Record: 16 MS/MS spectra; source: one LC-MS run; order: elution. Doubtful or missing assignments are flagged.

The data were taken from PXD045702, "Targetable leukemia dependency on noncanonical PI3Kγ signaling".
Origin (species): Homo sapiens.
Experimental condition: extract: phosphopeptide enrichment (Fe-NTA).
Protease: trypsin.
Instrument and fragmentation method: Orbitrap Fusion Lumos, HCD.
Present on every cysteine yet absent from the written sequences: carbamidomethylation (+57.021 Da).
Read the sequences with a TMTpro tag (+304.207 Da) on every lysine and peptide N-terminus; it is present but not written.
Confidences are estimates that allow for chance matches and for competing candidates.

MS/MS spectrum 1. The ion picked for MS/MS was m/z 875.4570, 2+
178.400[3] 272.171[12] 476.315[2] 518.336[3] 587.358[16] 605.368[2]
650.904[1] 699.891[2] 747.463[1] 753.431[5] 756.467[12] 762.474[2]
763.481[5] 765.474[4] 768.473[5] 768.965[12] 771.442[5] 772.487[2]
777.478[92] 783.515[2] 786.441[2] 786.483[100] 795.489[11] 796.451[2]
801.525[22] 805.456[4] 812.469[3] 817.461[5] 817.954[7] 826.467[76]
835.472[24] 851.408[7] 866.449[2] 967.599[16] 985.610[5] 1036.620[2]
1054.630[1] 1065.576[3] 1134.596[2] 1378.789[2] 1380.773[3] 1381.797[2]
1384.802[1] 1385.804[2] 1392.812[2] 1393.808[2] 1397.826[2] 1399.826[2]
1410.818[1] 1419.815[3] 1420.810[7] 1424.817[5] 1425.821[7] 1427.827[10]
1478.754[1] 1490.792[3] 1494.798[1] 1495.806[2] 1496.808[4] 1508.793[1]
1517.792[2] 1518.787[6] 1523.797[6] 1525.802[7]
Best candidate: GRS[Phospho]PS[Phospho]PKPR, 99%
Fragment ions:
272.171	y2
801.525	y4
1065.576	y6
518.336	b2
783.515	y4-18
967.599	y6-98
1134.596	y7-98
587.358	b3-98
851.408	b5-98
1380.773	b7-98
826.467	prec-98^2
866.449	prec-18^2

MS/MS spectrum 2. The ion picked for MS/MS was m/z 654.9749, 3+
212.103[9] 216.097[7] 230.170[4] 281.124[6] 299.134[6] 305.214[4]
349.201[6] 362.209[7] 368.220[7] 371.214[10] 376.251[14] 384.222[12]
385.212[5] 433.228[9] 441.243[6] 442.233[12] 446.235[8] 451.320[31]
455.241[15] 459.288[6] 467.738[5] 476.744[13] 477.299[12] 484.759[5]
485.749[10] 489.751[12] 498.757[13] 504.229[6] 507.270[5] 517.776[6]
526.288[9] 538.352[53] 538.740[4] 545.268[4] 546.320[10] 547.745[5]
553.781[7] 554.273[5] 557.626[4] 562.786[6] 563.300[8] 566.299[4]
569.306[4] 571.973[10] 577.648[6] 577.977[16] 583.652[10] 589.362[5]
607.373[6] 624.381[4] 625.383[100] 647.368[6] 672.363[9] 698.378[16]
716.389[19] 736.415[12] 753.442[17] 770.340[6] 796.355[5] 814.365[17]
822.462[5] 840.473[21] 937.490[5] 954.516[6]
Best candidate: ATS[Phospho]TS[Phospho]PNSQSSK, 70%; alternatively ATST[Phospho]S[Phospho]PNSQSSK, 25%
The peaks do not settle the modification site.
Fragment ions under the best match:
451.320	y1
538.352	y2
625.383	y3
753.442	y4
840.473	y5
954.516	y6
526.288	y7^2
376.251	b1
477.299	b2
607.373	y3-18
736.415	y4-17
368.220	y4-18^2
822.462	y5-18
937.490	y6-17
517.776	y7-17^2
459.288	b2-18
546.320	b3-98
647.368	b4-98
814.365	b5-98
212.103	internal-PN
216.097	internal-SQ
281.124	internal-PNS-18
299.134	internal-PNS
305.214	cleaved tag

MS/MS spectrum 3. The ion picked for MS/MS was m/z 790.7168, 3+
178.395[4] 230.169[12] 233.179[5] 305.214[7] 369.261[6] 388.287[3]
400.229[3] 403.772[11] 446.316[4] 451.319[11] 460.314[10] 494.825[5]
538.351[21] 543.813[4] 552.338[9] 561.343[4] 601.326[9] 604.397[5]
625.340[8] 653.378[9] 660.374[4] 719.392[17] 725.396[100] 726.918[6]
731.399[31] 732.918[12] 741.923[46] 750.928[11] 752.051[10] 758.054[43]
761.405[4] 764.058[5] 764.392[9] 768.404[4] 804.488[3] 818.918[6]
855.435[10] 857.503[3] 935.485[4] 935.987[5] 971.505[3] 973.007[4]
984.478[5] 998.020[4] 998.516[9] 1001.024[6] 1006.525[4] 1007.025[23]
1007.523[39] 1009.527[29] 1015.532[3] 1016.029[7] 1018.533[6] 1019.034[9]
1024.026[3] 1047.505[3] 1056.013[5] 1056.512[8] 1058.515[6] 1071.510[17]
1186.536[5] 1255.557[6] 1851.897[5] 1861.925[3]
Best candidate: KS[Phospho]LS[Phospho]DSESDDSK, 99%
Fragment ions:
451.319	y1
538.351	y2
653.378	y3
768.404	y4
855.435	y5
984.478	y6
1071.510	y7
1186.536	y8
369.261	b1^2
1255.557	y9-98
403.772	b2-98^2
460.314	b3-98^2
543.813	b4-98^2
601.326	b5-98^2
758.054	prec-98^3
305.214	cleaved tag

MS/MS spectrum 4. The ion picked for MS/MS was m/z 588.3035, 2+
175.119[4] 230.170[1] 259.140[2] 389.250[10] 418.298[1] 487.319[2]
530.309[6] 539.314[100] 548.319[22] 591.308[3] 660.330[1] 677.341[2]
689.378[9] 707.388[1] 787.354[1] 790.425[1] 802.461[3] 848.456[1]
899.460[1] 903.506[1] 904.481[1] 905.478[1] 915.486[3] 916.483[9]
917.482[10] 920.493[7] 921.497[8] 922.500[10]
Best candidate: LS[Phospho]SDLTR, 95%
Fragment ions:
175.119	y1
389.250	y3
591.308	y5
418.298	b1
787.354	b4
259.140	y2-17
660.330	y6-98
487.319	b2-98
689.378	b4-98
802.461	b5-98
903.506	b6-98
539.314	prec-98^2

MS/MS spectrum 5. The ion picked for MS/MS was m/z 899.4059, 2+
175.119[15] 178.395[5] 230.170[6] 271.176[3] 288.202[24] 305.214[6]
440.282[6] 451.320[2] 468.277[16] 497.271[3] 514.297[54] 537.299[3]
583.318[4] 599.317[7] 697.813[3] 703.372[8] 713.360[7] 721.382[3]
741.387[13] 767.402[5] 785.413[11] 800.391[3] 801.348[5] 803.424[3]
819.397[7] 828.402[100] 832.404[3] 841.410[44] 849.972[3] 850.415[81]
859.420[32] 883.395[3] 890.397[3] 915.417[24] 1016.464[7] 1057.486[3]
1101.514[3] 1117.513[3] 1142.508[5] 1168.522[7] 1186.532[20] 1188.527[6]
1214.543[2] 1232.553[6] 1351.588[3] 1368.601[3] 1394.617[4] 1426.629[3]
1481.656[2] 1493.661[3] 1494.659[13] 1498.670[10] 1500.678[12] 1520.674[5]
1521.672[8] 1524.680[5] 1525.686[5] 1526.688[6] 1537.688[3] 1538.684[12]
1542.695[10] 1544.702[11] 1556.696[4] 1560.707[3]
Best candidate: YMNSDTTS[Phospho]PELR, 99%
Fragment ions:
175.119	y1
288.202	y2
514.297	y4
883.395	y7
468.277	b1
599.317	b2
713.360	b3
800.391	b4
915.417	b5
1016.464	b6
1117.513	b7
271.176	y2-17
497.271	y4-17
583.318	y5-98
785.413	y7-98
1101.514	y10-98
1232.553	y11-98
1186.532	b8-98
440.282	a1
850.415	prec-98^2
890.397	prec-18^2
305.214	cleaved tag

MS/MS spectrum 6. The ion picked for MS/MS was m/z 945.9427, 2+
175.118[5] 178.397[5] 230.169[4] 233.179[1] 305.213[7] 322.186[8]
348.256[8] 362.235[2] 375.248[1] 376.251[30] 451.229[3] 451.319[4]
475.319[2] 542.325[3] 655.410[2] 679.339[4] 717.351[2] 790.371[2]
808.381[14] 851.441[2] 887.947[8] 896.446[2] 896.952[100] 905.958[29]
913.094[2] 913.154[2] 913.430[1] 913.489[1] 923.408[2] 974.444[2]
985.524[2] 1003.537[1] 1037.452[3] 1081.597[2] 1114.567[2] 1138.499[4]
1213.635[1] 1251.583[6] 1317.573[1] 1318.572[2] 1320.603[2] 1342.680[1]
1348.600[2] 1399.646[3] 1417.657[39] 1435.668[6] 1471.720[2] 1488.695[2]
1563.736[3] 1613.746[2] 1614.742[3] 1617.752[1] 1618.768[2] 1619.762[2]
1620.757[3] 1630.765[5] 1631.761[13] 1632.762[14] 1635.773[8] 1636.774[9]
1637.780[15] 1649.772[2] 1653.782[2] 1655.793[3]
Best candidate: APS[Phospho]LTNDEVEEFR, 99%
Fragment ions:
175.118	y1
322.186	y2
451.229	y3
679.339	y5
808.381	y6
923.408	y7
1037.452	y8
1138.499	y9
1251.583	y10
376.251	b1
790.371	y6-18
1320.603	y11-98
1417.657	y12-98
542.325	b3-98
655.410	b4-98
985.524	b7-98
1114.567	b8-98
1213.635	b9-98
1342.680	b10-98
1471.720	b11-98
348.256	a1
896.952	prec-98^2
305.213	cleaved tag

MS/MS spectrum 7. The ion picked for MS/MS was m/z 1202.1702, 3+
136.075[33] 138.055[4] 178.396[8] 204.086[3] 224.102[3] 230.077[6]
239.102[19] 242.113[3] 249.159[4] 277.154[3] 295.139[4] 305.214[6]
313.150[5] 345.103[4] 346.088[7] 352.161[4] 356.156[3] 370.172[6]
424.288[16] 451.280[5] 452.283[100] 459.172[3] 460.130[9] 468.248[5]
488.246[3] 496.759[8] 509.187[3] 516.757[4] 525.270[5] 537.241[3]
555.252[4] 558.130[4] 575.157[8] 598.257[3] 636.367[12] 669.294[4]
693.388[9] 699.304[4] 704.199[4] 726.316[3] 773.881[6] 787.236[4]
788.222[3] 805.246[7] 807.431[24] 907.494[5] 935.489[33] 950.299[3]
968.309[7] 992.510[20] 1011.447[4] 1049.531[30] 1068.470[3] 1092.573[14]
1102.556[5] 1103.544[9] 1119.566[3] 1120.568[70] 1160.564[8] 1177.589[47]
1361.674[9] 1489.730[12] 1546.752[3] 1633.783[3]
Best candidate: FPSGNQGGAGPSQGSGGGTGGS[Phospho]VYTEDNDDDLYG, 45%; alternatively FPSGNQGGAGPSQGSGGGT[Phospho]GGSVYTEDNDDDLYG, 20%; alternatively FPSGNQGGAGPSQGSGGGTGGSVYT[Phospho]EDNDDDLYG, 20%
The peaks do not settle the modification site.
Fragment ions under the best match:
239.102	y2
452.283	b1
636.367	b3
693.388	b4
807.431	b5
935.489	b6
992.510	b7
1049.531	b8
1120.568	b9
1177.589	b10
1361.674	b12
1489.730	b13
1546.752	b14
1633.783	b15
1102.556	b9-18
1103.544	b9-17
1160.564	b10-17
424.288	a1
907.494	a6
1092.573	a9
224.102	internal-PSG-18
230.077	internal-DN
242.113	internal-PSG
249.159	internal-LY-28
277.154	internal-LY
295.139	internal-PSQ-18
313.150	internal-PSQ
345.103	internal-DND
346.088	internal-DDD
356.156	internal-PSGN
370.172	internal-GPSQ
459.172	internal-DDDL
460.130	internal-DNDD
509.187	internal-YTED
136.075	Y immonium
305.214	cleaved tag

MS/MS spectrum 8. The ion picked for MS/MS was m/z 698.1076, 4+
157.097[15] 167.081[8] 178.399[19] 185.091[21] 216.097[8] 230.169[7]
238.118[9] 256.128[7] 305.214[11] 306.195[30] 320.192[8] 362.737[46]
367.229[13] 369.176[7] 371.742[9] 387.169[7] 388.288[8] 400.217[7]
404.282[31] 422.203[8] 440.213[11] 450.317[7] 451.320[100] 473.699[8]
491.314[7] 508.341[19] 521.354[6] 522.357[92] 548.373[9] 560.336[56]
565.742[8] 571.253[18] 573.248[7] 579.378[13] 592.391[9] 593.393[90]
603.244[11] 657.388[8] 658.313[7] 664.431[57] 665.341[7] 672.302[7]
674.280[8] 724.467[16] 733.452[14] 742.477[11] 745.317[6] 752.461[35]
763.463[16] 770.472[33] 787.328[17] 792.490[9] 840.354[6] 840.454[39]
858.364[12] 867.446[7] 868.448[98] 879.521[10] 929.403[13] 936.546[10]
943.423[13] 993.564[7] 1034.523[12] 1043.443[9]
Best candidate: VSS[Phospho]PLPSPSAMTDAANSQAAAK, 98%
Fragment ions:
451.320	y1
522.357	y2
593.393	y3
664.431	y4
792.490	y5
879.521	y6
993.564	y7
404.282	b1
491.314	b2
658.313	b3
868.448	b5
560.336	b3-98
657.388	b4-98
770.472	b5-98
1034.523	b7-18
840.454	a5
157.097	internal-PS-28
167.081	internal-PS-18
185.091	internal-PS
216.097	internal-SQ
238.118	internal-PSA-18
256.128	internal-PSA
369.176	internal-PSPS
387.169	internal-PSAM
440.213	internal-PSPSA
571.253	internal-PSPSAM
603.244	internal-PSAMTD
305.214	cleaved tag

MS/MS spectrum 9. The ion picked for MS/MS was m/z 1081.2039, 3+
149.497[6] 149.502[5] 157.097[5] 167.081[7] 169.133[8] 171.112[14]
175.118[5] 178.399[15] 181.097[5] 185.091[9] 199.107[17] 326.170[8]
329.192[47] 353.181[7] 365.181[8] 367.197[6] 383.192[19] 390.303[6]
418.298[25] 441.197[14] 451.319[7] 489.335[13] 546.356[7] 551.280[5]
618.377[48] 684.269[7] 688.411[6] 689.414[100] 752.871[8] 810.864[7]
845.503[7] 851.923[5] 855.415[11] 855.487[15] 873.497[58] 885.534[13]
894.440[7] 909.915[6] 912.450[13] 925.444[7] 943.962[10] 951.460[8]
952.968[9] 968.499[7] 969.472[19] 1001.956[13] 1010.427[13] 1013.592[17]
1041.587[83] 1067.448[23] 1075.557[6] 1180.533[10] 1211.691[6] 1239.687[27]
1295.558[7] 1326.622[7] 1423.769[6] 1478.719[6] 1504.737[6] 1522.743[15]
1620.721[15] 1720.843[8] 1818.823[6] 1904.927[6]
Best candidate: LAEAPSPAPTPSPTPVEDLGPQTSTS[Phospho]PGR, 80%; alternatively LAEAPSPAPTPSPTPVEDLGPQTS[Phospho]TSPGR, 15%
The peaks do not settle the modification site.
Fragment ions under the best match:
175.118	y1
329.192	y3
684.269	y6
1010.427	y9
1067.448	y10
1180.533	y11
1295.558	y12
1620.721	y15
810.864	y15^2
1818.823	y17
909.915	y17^2
1001.956	y19^2
418.298	b1
489.335	b2
618.377	b3
689.414	b4
873.497	b6
1041.587	b8
1239.687	b10
1423.769	b12
912.450	y9-98
969.472	y10-98
1326.622	y13-98
1522.743	y15-98
1720.843	y17-98
1904.927	y19-98
952.968	y19-98^2
855.487	b6-18
390.303	a1
845.503	a6
1013.592	a8
1211.691	a10
157.097	internal-PS-28
167.081	internal-PS-18
171.112	internal-LG
181.097	internal-PT-18
185.091	internal-PS
199.107	internal-PT
326.170	internal-PVE
353.181	internal-APSP
367.197	internal-PAPT
383.192	internal-PTPS
441.197	internal-PVED
551.280	internal-PSPAPT

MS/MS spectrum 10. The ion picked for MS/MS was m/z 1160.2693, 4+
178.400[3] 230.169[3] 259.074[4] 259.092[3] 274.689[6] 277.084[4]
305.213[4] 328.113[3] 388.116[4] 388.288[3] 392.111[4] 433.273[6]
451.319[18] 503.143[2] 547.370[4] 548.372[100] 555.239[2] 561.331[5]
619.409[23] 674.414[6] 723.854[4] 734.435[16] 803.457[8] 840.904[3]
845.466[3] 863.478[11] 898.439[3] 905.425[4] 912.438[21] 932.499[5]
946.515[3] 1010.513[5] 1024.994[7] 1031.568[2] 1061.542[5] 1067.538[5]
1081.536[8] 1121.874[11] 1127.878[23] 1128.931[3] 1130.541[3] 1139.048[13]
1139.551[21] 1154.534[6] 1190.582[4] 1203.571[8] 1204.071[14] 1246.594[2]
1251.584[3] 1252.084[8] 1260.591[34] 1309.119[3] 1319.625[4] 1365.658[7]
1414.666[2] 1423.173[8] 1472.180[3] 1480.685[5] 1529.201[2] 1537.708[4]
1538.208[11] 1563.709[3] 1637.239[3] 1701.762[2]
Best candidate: QQLEEEEENFSRPQIDENPLDDNS[Phospho]EEEM[Oxidation]EDAPK, 99%
Fragment ions:
451.319	y1
548.372	y2
274.689	y2^2
619.409	y3
734.435	y4
863.478	y5
1010.513	y6
1139.551	y7
433.273	b1
561.331	b2
674.414	b3
803.457	b4
932.499	b5
1061.542	b6
1190.582	b7
1319.625	b8
912.438	b12^2
1024.994	b14^2
1081.536	b15^2
1139.048	b16^2
1203.571	b17^2
1260.591	b18^2
1309.119	b19^2
1365.658	b20^2
1423.173	b21^2
1480.685	b22^2
1537.708	b23^2
845.466	y5-18
946.515	y6-64
1563.709	b10-17
1130.541	b16-17^2
1252.084	b18-17^2
1414.666	b21-17^2
1472.180	b22-17^2
1529.201	b23-17^2
259.074	internal-EM[Oxidation]-18
259.092	internal-EE
277.084	internal-EM[Oxidation]
392.111	internal-M[Oxidation]ED
555.239	internal-PLDDN
305.213	cleaved tag
1204.071	b17^2 M+1
1538.208	b23^2 M+1

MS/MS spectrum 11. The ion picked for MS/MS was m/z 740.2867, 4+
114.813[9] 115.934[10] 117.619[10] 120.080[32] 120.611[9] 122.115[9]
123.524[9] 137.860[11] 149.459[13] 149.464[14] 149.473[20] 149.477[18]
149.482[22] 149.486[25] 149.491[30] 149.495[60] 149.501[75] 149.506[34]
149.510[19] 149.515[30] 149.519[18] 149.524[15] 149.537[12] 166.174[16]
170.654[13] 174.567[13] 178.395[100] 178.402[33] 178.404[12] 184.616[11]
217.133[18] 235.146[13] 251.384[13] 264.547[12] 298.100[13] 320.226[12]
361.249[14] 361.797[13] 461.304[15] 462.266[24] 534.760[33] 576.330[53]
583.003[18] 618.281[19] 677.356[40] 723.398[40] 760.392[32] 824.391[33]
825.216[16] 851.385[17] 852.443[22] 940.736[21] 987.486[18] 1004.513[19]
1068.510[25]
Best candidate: GVDFES[Phospho]S[Phospho]EDDDDDPFM[Oxidation]NTSSLR, 90%
Fragment ions:
462.266	y4
677.356	y6
824.391	y7
1068.510	y9
534.760	y9^2
461.304	b2
576.330	b3
723.398	b4
852.443	b5
760.392	y7-64
1004.513	y9-64
120.080	F immonium

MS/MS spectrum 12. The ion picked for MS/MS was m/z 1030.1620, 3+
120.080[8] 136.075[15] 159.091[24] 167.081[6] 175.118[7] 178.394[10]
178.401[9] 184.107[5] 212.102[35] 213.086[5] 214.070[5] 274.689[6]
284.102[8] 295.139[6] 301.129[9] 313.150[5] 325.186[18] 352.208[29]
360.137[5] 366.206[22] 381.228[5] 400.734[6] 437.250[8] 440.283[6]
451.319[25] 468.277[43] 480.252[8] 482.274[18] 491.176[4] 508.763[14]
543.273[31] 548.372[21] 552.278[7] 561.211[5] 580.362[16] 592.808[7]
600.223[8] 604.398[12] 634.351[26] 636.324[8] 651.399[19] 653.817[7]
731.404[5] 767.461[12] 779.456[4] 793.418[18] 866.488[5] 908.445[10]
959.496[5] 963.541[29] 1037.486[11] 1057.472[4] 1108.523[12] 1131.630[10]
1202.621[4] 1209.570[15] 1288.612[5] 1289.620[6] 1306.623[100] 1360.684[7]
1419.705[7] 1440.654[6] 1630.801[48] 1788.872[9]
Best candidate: YPS[Phospho]PPMGSVSAPNLPTAEDNLEYVR, 99%
Fragment ions:
175.118	y1
437.250	y3
793.418	y6
908.445	y7
1037.486	y8
1108.523	y9
1209.570	y10
1306.623	y11
653.817	y11^2
1419.705	y12
1630.801	y14
1788.872	y16
468.277	b1
1057.472	b6
1288.612	y11-18
634.351	b3-98
731.404	b4-98
959.496	b6-98
1202.621	b9-98
1360.684	b11-98
1440.654	b11-18
440.283	a1
184.107	internal-PN-28
212.102	internal-PN
325.186	internal-PNL
136.075	Y immonium
1289.620	y11-18 M+1

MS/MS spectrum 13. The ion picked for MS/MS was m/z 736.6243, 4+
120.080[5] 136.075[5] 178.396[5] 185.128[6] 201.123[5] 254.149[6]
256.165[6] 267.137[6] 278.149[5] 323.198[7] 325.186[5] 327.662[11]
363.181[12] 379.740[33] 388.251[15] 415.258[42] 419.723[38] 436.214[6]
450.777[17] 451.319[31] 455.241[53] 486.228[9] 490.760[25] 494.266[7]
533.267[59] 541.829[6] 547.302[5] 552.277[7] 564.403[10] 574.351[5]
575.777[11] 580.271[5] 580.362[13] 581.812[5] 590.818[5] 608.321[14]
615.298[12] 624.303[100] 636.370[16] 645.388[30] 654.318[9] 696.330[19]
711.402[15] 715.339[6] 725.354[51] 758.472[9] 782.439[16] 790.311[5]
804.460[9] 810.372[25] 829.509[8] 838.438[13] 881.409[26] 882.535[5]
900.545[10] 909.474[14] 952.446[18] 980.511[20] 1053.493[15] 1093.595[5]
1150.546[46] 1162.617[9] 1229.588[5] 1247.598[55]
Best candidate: T[Phospho]PAALAALSLTGSGTPPTAANYPSSSR, 99%
Fragment ions:
436.214	y4
533.267	y5
267.137	y5^2
696.330	y6
810.372	y7
881.409	y8
952.446	y9
1053.493	y10
1150.546	y11
575.777	y11^2
1247.598	y12
624.303	y12^2
486.228	b1
654.318	b3
725.354	b4
838.438	b5
909.474	b6
980.511	b7
1093.595	b8
1229.588	y12-18
615.298	y12-18^2
882.535	b7-98
1162.617	b9-18
185.128	internal-AL
201.123	internal-LS
256.165	internal-AAL
552.277	internal-PPTAAN
136.075	Y immonium

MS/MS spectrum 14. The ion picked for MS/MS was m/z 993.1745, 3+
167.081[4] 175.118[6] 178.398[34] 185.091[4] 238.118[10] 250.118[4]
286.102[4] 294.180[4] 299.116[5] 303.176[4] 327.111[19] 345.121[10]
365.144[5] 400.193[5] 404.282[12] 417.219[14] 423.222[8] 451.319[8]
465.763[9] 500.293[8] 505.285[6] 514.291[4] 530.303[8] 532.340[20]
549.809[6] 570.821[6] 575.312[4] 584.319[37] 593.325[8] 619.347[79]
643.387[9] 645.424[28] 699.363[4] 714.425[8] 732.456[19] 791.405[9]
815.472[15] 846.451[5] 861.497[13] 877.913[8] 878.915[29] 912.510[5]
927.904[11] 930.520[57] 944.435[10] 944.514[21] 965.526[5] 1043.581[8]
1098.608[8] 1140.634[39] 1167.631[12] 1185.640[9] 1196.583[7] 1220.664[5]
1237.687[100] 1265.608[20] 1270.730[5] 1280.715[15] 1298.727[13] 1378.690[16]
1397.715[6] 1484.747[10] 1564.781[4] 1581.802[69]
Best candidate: VQLSES[Phospho]PASLPSCPPVETALINQR, 99%
Fragment ions:
175.118	y1
303.176	y2
417.219	y3
530.303	y4
643.387	y5
714.425	y6
815.472	y7
944.514	y8
1043.581	y9
1140.634	y10
570.821	y10^2
1237.687	y11
619.347	y11^2
1397.715	y12
699.363	y12^2
1484.747	y13
1581.802	y14
791.405	y14^2
404.282	b1
532.340	b2
645.424	b3
732.456	b4
861.497	b5
1196.583	b8
400.193	y3-17
1220.664	y11-17
1564.781	y14-17
930.520	b6-98
1098.608	b8-98
1185.640	b9-98
1265.608	b9-18
1298.727	b10-98
1378.690	b10-18
167.081	internal-PS-18
185.091	internal-PS
294.180	internal-PPV
327.111	internal-PSC-18
345.121	internal-PSC
423.222	internal-PPVE

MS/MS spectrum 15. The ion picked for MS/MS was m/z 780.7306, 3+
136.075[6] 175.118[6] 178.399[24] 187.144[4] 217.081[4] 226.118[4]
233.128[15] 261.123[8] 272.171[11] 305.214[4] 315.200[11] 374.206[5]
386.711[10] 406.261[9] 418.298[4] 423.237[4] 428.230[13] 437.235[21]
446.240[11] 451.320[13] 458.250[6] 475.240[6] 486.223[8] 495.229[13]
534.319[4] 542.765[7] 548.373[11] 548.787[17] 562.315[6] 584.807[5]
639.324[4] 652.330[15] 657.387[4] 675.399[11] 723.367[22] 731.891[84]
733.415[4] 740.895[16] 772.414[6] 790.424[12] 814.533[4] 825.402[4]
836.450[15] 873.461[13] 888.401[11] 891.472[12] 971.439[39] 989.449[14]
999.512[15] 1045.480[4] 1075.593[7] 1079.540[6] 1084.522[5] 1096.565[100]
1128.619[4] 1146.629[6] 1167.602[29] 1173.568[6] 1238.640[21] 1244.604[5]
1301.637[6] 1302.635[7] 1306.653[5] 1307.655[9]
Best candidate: TS[Phospho]SLDTLAAPYLAGHWPR, 60%; alternatively TSS[Phospho]LDTLAAPYLAGHWPR, 35%
The peaks do not settle the modification site.
Fragment ions under the best match:
175.118	y1
272.171	y2
458.250	y3
652.330	y5
723.367	y6
836.450	y7
999.512	y8
1096.565	y9
548.787	y9^2
1167.602	y10
1238.640	y11
406.261	b1
888.401	b5
989.449	b6
1173.568	b8
1244.604	b9
1079.540	y9-17
562.315	b3-98
675.399	b4-98
790.424	b5-98
891.472	b6-98
971.439	b6-18
1084.522	b7-18
1075.593	b8-98
1146.629	b9-98
217.081	internal-DT
233.128	internal-PY-28
261.123	internal-PY
374.206	internal-PYL
639.324	internal-PYLAGH
136.075	Y immonium
305.214	cleaved tag

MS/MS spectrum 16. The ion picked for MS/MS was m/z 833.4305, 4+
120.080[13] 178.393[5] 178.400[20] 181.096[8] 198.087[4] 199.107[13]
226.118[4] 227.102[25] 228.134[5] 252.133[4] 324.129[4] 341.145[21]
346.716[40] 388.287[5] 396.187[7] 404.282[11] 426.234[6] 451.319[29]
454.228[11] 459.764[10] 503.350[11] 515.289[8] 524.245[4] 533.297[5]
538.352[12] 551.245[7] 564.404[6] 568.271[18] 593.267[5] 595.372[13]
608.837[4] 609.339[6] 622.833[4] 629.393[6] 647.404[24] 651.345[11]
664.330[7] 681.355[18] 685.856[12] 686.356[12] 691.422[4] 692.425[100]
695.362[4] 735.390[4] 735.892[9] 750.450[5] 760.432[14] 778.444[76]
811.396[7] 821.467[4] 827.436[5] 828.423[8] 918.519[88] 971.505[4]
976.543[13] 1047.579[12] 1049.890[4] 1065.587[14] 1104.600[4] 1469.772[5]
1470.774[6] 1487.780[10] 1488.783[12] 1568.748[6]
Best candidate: VVGSMPTAGS[Phospho]AGSVPENLNLFPEPGSK, 95%
Fragment ions:
451.319	y1
538.352	y2
595.372	y3
692.425	y4
346.716	y4^2
821.467	y5
918.519	y6
459.764	y6^2
1065.587	y7
533.297	y7^2
404.282	b1
503.350	b2
647.404	b4
778.444	b5
976.543	b7
1047.579	b8
1104.600	b9
629.393	b4-18
1487.780	b14-98
750.450	a5
181.096	internal-PT-18
199.107	internal-PT
227.102	internal-PE
228.134	internal-NL
341.145	internal-PEN
454.228	internal-PENL
568.271	internal-PENLN
681.355	internal-PENLNL
120.080	F immonium
1488.783	b14-98 M+1